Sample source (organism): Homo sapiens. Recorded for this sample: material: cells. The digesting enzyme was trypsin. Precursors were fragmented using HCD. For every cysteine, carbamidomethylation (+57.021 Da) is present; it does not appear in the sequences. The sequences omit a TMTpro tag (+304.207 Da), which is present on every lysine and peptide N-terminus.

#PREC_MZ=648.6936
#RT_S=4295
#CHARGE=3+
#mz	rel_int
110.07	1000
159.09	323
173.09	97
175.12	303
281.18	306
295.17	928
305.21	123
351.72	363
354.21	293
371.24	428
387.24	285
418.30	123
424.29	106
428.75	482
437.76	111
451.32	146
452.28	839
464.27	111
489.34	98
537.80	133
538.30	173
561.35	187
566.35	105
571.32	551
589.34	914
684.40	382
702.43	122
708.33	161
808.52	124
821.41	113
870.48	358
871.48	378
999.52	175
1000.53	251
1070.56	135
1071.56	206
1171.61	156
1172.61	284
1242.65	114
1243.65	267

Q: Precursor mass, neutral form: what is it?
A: Taking the proton mass 1.00728 off the m/z and then multiplying by 3 gives 1943.059 Da.

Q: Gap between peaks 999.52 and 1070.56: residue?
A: The residue mass of alanine (A) is 71.04, which matches the gap of 71.04.

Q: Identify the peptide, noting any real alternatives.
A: FHLATAEWIAEPVR (99%)

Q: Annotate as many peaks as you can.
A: 175.12 [y1], 371.24 [y3], 571.32 [y5], 684.40 [y6], 870.48 [y7], 999.52 [y8], 1070.56 [y9], 1171.61 [y10], 1242.65 [y11], 452.28 [b1], 589.34 [b2], 295.17 [b2(2+)], 702.43 [b3], 351.72 [b3(2+)], 387.24 [b4(2+)], 437.76 [b5(2+)], 537.80 [b7(2+)], 354.21 [y3-NH3], 428.75 [b5-H2O(2+)], 464.27 [b6-H2O(2+)], 424.29 [a1], 561.35 [a2], 173.09 [int AT], 110.07 [H immonium], 159.09 [W immonium], 305.21 [cleaved tag], 538.30 [b7(2+)+i], 871.48 [y7+i]